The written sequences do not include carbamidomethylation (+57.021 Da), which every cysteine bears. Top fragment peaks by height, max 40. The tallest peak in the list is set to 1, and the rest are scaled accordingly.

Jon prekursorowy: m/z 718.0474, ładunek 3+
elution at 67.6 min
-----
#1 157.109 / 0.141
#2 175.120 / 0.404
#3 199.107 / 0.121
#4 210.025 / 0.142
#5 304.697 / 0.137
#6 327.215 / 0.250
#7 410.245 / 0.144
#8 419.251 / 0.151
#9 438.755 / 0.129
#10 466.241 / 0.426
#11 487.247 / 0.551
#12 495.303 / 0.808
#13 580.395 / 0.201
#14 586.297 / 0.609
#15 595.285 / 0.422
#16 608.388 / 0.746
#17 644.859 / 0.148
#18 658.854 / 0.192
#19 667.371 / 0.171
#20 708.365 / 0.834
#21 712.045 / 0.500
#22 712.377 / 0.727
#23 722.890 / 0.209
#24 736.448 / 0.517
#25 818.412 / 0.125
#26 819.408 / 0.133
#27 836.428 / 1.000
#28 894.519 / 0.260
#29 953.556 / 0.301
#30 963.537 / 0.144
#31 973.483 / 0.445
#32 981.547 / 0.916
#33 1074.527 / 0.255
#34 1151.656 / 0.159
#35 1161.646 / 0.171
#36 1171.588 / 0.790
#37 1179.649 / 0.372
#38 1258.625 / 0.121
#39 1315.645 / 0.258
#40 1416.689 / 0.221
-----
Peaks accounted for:
y_1	175.120
y_3	466.241
y_4	595.285
y_5	708.365
y_6	836.428
y_7	973.483
y_7^2	487.247
y_8	1074.527
y_9	1171.588
y_9^2	586.297
y_10	1258.625
y_11	1315.645
y_12	1416.689
b_3	327.215
b_5	495.303
b_6	608.388
b_6^2	304.697
b_7	736.448
b_8^2	419.251
b_9	894.519
b_10	981.547
b_12	1179.649
b_13^2	658.854
b_14^2	722.890
y_1-H2O	157.109
y_6-H2O	818.412
y_6-NH3	819.408
b_8-H2O^2	410.245
b_9-H2O^2	438.755
b_10-H2O	963.537
b_12-H2O	1161.646
a_6	580.395
a_10	953.556
a_12	1151.656
precursor-H2O^3	712.045
precursor-NH3^3	712.377
internal PT	199.107
Assignment: RVAPALQTGSPTHQLEYQR
Probability correct: 99%
Next best: none close
PTMs: none; Chemical formula: C93H150N30O29; Calculated mass: 2151.1185 Da; Precursor mass error: +0.9 ppm; Intensity explained: 97%; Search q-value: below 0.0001; From protein: LIM zinc-binding domain-containing protein (LtaPh_1911800, A0A640KE94); Residues: 49-67

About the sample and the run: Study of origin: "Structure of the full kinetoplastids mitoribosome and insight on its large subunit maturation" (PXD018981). The study covers Leishmania tarentolae and Trypanosoma cruzi cruzi. Proteolytic enzyme: trypsin. The fragmentation method was HCD, and the measurements were made on Q Exactive.